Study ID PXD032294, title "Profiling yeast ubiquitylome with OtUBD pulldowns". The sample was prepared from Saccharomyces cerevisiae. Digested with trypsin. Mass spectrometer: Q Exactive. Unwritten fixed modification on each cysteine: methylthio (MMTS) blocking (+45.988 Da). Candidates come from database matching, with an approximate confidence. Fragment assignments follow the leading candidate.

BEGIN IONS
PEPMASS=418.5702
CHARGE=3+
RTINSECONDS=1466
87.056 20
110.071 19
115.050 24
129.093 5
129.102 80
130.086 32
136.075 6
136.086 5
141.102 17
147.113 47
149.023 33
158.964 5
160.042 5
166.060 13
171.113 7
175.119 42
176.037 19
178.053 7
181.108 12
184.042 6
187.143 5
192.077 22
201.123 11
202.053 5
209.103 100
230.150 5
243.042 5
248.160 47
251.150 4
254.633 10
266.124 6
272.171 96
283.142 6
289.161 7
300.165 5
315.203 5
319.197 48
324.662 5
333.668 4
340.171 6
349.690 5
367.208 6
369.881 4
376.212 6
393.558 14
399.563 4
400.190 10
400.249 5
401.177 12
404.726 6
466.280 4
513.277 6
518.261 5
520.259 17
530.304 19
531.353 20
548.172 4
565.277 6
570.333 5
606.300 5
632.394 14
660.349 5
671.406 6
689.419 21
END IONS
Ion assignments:
87.056  int. GG-CO
110.071  H immonium
115.050  int. GG
129.102  y1-H2O
130.086  y1-NH3
147.113  y1
171.113  int. VA
181.108  a2
201.123  y4-NH3²⁺
209.103  b2
230.150  y2-H2O
248.160  y2
266.124  b3
272.171  int. GK(gg)-CO
283.142  b5²⁺
300.165  int. GK(gg)
319.197  y3
466.280  y8²⁺
531.353  y5
565.277  b5
632.394  y6
671.406  y7-H2O
689.419  y7
Interpretation: AHGGK(gg)GTIVATK
Assignment confidence: 90%
Calculated monoisotopic mass: 1252.6888 Da
Precursor error: -0.0 ppm
Matched intensity: 63%
Backbone bonds with an ion: 9 of 11
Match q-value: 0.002
Protein match: Mannose-1-phosphate guanyltransferase (PSA1, P41940)
Position in protein: 126-137